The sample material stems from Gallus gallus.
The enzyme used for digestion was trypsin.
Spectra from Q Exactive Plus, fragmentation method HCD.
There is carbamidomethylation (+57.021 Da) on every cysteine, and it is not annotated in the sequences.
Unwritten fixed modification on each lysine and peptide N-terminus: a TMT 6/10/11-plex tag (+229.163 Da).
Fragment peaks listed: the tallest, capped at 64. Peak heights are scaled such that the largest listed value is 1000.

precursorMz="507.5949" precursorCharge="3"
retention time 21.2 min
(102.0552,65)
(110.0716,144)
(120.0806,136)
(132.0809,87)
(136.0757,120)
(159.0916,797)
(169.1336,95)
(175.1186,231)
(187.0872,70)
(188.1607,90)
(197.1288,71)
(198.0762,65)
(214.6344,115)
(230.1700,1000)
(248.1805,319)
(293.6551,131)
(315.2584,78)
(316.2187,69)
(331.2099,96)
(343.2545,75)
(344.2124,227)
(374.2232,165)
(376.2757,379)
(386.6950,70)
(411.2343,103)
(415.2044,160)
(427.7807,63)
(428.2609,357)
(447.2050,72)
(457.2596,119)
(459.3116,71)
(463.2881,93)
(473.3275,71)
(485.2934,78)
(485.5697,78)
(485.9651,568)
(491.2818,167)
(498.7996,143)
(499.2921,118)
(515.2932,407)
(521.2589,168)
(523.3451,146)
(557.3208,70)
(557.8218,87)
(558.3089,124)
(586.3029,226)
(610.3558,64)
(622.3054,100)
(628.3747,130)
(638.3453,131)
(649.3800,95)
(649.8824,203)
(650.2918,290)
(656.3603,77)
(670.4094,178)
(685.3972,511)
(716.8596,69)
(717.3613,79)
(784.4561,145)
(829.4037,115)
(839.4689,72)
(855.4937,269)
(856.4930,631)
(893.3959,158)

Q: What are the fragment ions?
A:
175.1186,y1 +R
331.2099,y3 +VG
428.2609,y4 +P
214.6344,y4^2
515.2932,y5 +S
628.3747,y6 +L
685.3972,y7 +G
374.2232,b2 +SG
521.2589,b3 +M[Oxidation]
893.3959,b6 +EWG
411.2343,y4-NH3
457.2596,b3-CH4SO
586.3029,b4-CH4SO
829.4037,b6-CH4SO
102.0552,immonium E
159.0916,immonium W
230.1700,whole tag

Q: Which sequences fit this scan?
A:
1) SGM[Oxidation]EWGLSPVGR: very high, 99%